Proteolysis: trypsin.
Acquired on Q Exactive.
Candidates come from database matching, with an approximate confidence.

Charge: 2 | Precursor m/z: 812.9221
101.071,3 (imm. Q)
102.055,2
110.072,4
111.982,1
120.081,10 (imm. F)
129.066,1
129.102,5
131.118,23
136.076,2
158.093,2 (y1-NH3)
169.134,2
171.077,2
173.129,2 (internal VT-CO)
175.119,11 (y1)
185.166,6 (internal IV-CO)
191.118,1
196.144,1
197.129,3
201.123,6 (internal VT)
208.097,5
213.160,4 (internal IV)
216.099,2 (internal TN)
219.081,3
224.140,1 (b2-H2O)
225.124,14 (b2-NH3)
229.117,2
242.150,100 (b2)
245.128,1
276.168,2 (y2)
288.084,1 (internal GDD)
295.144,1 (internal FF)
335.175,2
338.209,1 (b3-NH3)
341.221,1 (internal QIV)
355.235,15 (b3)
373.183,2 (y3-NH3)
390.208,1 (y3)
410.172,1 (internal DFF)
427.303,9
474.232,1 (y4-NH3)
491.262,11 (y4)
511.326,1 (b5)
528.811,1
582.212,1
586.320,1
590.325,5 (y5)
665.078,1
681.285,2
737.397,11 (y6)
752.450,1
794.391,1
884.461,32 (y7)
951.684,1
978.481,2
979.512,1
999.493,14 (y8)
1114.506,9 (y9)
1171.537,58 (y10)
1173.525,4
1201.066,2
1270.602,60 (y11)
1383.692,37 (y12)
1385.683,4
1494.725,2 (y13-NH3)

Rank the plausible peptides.
IQIVGDDFFVTNTR
Confidence: 99%

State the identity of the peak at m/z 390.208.
The peak at m/z 390.208 belongs to y3, i.e. the last 3 residues (NTR), charge 1+.

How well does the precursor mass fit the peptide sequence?
The computed m/z is 812.9201; the error is therefore +2.4 ppm.

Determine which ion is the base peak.
For m/z 242.150, the assignment is b2: the first 2 residues (IQ), charge 1+.